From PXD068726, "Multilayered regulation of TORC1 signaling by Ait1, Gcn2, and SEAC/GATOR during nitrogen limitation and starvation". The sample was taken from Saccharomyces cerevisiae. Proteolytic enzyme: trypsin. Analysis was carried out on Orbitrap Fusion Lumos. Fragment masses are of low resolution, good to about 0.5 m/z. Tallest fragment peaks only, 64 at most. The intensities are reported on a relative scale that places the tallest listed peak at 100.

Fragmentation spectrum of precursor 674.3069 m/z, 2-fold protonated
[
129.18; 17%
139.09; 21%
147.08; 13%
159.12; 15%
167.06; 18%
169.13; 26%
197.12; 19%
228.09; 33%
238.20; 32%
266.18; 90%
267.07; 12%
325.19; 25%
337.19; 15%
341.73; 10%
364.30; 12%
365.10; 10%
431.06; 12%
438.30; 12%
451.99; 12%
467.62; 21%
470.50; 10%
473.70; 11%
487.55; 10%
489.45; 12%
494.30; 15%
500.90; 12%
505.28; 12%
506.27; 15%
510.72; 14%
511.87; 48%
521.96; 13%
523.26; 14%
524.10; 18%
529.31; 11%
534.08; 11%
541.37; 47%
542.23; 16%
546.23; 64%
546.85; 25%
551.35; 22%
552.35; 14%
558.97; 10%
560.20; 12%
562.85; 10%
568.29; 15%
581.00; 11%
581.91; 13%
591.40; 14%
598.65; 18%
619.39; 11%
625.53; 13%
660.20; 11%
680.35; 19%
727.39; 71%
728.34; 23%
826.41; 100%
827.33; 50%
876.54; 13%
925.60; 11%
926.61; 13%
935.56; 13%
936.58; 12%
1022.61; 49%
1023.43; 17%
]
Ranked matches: {"SAS(ph)PVVGEHQEK": "99%"}
Elemental formula: C53H87N16O23P
Calculated monoisotopic mass: 1346.5868 Da
Error: +9.3 ppm
Protein: Serine/threonine-protein kinase KIN2 (KIN2, P13186)
Order taken from the database: S1-A2, G7-E8, H9-E11
Fragment assignments: 826.41 [y7] | 727.39 [y6] | 546.23 [y10-H3PO4++] | 827.33 [y7 isotope] | 1022.61 [y9] | 511.87 [y9++] | 541.37 [y4] | 228.09 [b3-H3PO4] | 325.19 [b4-H3PO4] | 728.34 [y6 isotope] | 1023.43 [y9 isotope] | 129.18 [y1-H2O] | 542.23 [y4 isotope] | 494.30 [a5] | 159.12 [b2] | 523.26 [b6-H3PO4 or y4-H2O] | 625.53 [prec-H3PO4++] | 147.08 [y1] | 364.30 [y6++] | 925.60 [y8]